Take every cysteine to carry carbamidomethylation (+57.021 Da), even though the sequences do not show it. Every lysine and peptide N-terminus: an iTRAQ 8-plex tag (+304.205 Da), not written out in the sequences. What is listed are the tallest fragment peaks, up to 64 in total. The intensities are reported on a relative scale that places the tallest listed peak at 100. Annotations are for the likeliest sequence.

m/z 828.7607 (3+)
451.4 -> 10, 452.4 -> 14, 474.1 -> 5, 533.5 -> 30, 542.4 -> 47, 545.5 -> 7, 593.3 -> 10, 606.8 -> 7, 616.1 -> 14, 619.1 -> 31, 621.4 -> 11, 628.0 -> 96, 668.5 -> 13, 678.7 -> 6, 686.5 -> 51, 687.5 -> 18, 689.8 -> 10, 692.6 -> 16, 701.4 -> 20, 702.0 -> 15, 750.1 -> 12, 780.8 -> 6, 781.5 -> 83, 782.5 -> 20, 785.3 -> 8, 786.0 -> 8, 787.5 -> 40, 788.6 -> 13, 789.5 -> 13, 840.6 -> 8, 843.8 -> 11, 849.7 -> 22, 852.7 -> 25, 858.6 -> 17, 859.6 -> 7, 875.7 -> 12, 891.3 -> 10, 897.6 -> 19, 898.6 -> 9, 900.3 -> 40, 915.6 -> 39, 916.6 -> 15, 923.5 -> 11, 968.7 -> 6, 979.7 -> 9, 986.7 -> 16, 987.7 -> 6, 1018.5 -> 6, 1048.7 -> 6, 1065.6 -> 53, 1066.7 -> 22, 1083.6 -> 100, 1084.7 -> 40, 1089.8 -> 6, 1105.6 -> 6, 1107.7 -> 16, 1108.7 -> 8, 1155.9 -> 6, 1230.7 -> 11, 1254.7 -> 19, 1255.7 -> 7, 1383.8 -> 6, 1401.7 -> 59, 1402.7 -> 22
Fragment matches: 686.5: y6, 787.5: y7 +T, 858.6: y8 +A, 915.6: y9 +G, 986.7: y10 +A, 1083.6: y11 +P, 542.4: y11++, 1230.7: y12 +F, 616.1: y12++, 689.8: y13++ +M(+15.99), 852.7: y16++ +PTQ, 452.4: b1 +F, 668.5: b3 +SE, 781.5: b4 +L, 979.7: b6 +PT, 1107.7: b7 +Q, 1254.7: b8 +M(+15.99), 628.0: b8++, 1401.7: b9 +F, 701.4: b9++, 750.1: b10++ +P, 785.3: b11++ +A, 849.7: b13++ +GA, 900.3: b14++ +T, 1048.7: b17++ +PAE, 1155.9: b19++ +IT, 897.6: y9-H2O, 968.7: y10-H2O, 533.5: y11-H2O++, 1089.8: b7-H2O, 1383.8: b9-H2O, 840.6: b13-H2O++ or y8-H2O, 687.5: y6 iso1, 782.5: b4 iso1, 788.6: y7 iso1, 859.6: y8 iso1, 898.6: y9-H2O iso1, 916.6: y9 iso1, 987.7: y10 iso1, 1084.7: y11 iso1, 1108.7: b7 iso1, 1255.7: b8 iso1, 1402.7: b9 iso1
Shortlist:
#1 FSELPTQM(+15.99)FPAGATPAEITR (0.99)
Modifications: oxidation on M8 | Chemical formula: C104[13C]7H174N27[15N]O34S | Mass error: -2.8 ppm | Bond coverage: 14 of 19 | Source protein: Protein AAR2 homolog (Aar2, A0A0G2K0P7) | Position in protein: 244-263

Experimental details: Derived from Rattus rattus. Recorded for this sample: material: INS-1E insulinoma cells; strain: INS-1E. The protein sample was treated with trypsin for digestion. Fragmentation was carried out by CID, with LTQ Orbitrap Velos as the instrument. Fragments were measured at unit resolution, so match them within 0.5 m/z.